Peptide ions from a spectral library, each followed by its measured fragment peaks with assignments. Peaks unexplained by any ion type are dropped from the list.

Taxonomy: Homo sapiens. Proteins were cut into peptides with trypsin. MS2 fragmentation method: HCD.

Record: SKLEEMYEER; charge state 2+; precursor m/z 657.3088
136.076   8% "imm Y", 175.120   8% "y1", 216.136   47% "b2", 304.164   6% "y2", 311.210   9% "b3-H2O", 329.219   12% "b3"
596.265   7% "y4", 727.306   13% "y5", 856.360   29% "y6", 985.397   60% "y7", 1098.481   100% "y8"
Chance of being right: 99%